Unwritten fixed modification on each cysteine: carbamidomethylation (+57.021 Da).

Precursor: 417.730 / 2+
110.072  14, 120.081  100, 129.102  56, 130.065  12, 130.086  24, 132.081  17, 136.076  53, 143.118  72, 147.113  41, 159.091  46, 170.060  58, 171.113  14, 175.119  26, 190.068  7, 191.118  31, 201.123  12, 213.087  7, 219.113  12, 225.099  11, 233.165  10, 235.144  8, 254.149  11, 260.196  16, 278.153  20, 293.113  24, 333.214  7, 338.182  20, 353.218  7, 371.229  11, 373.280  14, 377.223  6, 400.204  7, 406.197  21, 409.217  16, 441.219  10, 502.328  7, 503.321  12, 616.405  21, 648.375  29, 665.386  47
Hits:
#1 WGTLVMK [99%]
Modifications: none; Elemental formula: C39H63N9O9S; Calculated monoisotopic mass: 833.4469 Da; Explained intensity: 25%; Cleavages seen: 4 of 6; Protein: Anoctamin-10 (Ano10, Q8BH79); Protein positions: 272-278
Peak assignments: 129.10 = y1-H2O | 130.09 = y1-NH3 | 147.11 = y1 | 159.09 = Imm-W | 278.15 = y2 | 377.22 = y3 | 409.22 = p-NH3^2 | 648.38 = y6

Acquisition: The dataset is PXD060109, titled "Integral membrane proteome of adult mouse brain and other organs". Derived from Mus musculus. Experimental condition: genotype: wild type; material: intestine; extract: integral membrane fraction (carbonate-extracted); time: adult. Proteolysis: trypsin.